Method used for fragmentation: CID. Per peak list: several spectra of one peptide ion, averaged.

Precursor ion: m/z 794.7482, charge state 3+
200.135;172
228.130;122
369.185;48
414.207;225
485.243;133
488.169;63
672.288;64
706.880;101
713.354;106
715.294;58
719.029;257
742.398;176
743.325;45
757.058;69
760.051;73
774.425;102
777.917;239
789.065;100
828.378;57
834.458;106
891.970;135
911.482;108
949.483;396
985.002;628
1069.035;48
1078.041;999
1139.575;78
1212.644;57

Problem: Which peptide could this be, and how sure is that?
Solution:
* NIWADDLAASLSTLHSLEAVAGK, probability 99%

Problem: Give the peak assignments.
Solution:
  774.425 y8
  911.482 y9
  1212.644 y12
  706.880 y14++
  742.398 y15++
  777.917 y16++
  834.458 y17++
  891.970 y18++
  949.483 y19++
  985.002 y20++
  1078.041 y21++
  719.029 y21+++
  228.130 b2
  414.207 b3
  485.243 b4
  715.294 b6
  828.378 b7
  1069.035 y21-H2O++
  200.135 a2
  789.065 p-NH3+++
  488.169 WADD internal